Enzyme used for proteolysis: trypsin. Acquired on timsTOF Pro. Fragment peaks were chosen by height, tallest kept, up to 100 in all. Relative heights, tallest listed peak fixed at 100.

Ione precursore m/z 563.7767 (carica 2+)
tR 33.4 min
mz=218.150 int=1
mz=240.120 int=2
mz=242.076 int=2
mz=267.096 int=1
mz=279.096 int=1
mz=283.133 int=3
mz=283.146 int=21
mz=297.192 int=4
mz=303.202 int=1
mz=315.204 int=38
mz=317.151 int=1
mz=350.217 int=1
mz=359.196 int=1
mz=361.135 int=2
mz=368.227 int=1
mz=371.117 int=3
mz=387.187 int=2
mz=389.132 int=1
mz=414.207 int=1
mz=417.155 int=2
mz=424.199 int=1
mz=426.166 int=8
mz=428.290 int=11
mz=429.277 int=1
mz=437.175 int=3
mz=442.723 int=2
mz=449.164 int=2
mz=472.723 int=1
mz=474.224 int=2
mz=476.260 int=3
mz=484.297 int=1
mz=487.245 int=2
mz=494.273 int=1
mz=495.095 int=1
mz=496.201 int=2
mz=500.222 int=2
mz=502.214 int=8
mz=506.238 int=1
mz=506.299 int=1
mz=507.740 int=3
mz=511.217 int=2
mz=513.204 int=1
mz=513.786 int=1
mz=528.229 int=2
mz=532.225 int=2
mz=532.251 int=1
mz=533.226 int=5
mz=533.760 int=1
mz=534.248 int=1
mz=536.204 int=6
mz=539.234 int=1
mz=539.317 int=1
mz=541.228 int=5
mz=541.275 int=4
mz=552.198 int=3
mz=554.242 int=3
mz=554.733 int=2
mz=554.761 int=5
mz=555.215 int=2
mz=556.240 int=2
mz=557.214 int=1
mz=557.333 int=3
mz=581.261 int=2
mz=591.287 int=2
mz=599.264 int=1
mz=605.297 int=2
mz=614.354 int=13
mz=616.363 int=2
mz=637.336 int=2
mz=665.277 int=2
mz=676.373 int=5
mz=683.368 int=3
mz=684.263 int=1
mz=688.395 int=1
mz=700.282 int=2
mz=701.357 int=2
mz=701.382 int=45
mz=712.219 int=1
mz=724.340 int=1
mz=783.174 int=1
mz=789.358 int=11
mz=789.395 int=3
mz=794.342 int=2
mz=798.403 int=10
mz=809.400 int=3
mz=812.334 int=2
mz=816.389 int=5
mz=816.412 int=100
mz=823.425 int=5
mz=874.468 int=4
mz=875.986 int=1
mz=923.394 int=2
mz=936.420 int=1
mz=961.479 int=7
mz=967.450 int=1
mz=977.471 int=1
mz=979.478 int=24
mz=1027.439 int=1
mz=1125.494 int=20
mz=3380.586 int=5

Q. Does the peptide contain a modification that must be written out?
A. No, none to report.

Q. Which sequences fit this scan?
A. FYDSGELPAK (confidence 99%)

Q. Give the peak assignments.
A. 218.150 -> y2; 279.096 -> internal-YD; 283.146 -> a2; 297.192 -> y3-H2O; 315.204 -> y3; 387.187 -> internal-SGEL; 389.132 -> internal-DSGE; 426.166 -> b3; 428.290 -> y4; 513.204 -> b4; 539.317 -> y5-H2O; 557.333 -> y5; 614.354 -> y6; 683.368 -> y7-H2O; 701.382 -> y7; 794.342 -> b7-H2O; 798.403 -> y8-H2O; 816.412 -> y8; 961.479 -> y9-H2O; 979.478 -> y9

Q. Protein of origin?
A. Nucleolar protein 56 (BJG266_LOCUS10306, A0A813ZGV3, Adineta steineri), residues 409 to 418; number of other genes with the same peptide: 11.